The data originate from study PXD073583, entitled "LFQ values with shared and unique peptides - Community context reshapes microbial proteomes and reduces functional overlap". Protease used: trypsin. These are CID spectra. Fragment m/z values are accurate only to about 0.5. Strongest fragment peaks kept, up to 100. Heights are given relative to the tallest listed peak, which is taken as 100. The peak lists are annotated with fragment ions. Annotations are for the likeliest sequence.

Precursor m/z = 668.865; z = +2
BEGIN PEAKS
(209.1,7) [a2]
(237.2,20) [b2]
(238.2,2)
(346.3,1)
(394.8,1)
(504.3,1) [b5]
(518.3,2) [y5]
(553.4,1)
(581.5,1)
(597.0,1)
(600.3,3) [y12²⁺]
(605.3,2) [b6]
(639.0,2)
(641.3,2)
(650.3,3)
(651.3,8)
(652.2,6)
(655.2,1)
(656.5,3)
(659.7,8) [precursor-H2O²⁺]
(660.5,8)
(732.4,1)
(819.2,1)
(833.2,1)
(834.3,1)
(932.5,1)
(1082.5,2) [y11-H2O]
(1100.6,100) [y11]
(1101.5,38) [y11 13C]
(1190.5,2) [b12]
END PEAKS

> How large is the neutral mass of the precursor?
Multiplying (m/z − 1.00728) by 2 gives a neutral mass of 1335.715 Da.

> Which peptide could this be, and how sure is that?
* HVPAVTVDGNTVK (firm)

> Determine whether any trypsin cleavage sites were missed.
No missed cleavages.

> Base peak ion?
The ion y11 gives the peak at m/z 1100.6; it corresponds to the last 11 residues (PAVTVDGNTVK), charge 1+.